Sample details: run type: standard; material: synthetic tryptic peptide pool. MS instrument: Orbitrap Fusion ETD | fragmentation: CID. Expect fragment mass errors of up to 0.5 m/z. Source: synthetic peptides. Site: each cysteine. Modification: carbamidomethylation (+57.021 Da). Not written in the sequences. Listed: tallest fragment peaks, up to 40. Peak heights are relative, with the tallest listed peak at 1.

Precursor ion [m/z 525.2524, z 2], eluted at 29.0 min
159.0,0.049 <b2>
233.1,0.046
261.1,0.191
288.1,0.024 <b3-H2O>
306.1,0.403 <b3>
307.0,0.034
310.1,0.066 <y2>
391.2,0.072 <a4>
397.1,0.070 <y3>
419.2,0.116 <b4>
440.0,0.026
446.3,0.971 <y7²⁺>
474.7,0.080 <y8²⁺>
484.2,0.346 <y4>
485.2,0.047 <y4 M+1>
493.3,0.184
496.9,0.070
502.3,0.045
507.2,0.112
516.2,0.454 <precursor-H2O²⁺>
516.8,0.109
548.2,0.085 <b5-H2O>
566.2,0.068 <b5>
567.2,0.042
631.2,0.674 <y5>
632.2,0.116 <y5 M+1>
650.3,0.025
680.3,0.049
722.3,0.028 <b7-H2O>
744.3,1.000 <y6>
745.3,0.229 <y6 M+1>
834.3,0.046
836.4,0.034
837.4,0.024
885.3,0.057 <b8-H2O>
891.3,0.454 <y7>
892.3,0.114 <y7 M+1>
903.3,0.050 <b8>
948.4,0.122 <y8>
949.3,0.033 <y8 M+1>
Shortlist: {"TGFLM(ox)SSYK": 0.99}
Modified residues: oxidation on M5
Theoretical neutral mass: 1048.4899 Da
Backbone bonds with an ion: 8 of 8
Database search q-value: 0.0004
Specificity: one end was not made by the enzyme